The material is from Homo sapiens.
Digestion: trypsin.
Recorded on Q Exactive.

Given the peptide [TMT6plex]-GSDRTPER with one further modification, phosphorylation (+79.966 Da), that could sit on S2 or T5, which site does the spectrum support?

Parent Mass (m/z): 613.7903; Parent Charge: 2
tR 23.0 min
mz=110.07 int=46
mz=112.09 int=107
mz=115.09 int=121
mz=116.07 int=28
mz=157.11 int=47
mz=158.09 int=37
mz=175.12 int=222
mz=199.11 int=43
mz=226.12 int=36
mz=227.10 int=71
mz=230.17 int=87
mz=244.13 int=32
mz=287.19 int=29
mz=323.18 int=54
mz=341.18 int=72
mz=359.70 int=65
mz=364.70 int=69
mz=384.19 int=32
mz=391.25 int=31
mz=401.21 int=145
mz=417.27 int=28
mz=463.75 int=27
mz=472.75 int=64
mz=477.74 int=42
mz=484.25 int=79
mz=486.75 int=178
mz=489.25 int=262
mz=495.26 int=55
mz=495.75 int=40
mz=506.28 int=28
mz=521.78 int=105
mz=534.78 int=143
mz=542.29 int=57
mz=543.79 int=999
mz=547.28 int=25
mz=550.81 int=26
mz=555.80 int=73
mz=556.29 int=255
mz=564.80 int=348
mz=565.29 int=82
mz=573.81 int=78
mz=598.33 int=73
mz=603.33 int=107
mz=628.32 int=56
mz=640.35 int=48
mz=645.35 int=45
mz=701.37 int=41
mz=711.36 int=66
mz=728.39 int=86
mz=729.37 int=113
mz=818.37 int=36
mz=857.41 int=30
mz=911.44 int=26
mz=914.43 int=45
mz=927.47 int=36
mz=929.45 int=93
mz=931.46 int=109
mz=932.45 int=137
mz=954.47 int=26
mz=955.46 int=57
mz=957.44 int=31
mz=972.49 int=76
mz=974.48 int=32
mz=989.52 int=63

Ion evidence (b4++ at 323.18, b3 at 489.25 and b4 at 645.35) fits T5, not S2. The site of modification is T5; the peptide is [TMT6plex]-GSDRT[Phospho]PER.

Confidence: firm
Marked peaks:
* 175.12 = y1
* 401.21 = y3
* 287.19 = b1
* 489.25 = b3
* 645.35 = b4
* 323.18 = b4++
* 157.11 = y1-H2O
* 158.09 = y1-NH3
* 384.19 = y3-NH3
* 484.25 = y4-H3PO4
* 640.35 = y5-H3PO4
* 628.32 = b4-NH3
* 728.39 = b5-H3PO4
* 364.70 = b5-H3PO4++
* 477.74 = b7-H3PO4++
* 564.80 = precursor-H3PO4++
* 112.09 = imm R-NH3
* 230.17 = intact tag